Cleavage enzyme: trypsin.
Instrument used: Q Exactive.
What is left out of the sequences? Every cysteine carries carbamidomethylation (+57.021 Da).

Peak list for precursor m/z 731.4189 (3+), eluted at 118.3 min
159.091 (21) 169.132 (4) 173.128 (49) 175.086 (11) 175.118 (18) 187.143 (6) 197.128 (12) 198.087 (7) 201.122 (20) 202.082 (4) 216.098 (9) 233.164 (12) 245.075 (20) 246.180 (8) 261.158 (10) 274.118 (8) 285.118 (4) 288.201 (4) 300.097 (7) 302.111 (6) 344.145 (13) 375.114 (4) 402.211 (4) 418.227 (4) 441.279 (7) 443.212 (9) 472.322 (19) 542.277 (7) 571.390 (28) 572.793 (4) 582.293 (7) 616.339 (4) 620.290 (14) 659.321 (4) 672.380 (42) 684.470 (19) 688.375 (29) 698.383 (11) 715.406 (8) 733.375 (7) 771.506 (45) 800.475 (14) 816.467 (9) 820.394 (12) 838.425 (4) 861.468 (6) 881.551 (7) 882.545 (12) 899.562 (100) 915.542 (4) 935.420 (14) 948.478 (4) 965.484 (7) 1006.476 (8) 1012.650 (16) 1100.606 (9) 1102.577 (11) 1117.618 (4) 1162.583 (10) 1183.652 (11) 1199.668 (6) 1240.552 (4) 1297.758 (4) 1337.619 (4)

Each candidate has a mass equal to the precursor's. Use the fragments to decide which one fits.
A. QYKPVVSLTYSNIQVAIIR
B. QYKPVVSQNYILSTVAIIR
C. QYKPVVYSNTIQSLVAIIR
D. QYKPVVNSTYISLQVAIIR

Candidate C. Matched b and y ions: 7 for A, 6 for B, 10 for C and 8 for D.

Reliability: 0.99
Assigned peaks: 175.118 = y1; 288.201 = y2; 472.322 = y4; 571.390 = y5; 684.470 = y6; 771.506 = y7; 899.562 = y8; 1012.650 = y9; 616.339 = b5; 715.406 = b6; 881.551 = y8-H2O; 882.545 = y8-NH3; 441.279 = y8-H2O++; 274.118 = b2-H2O; 402.211 = b3-H2O; 698.383 = b6-NH3; 948.478 = b8-NH3; 1162.583 = b10-H2O; 582.293 = b10-NH3++; 169.132 = internal PV-CO; 173.128 = internal SL-CO; 197.128 = internal PV; 198.087 = internal NT-H2O; 201.122 = internal SL; 202.082 = internal SN; 216.098 = internal NT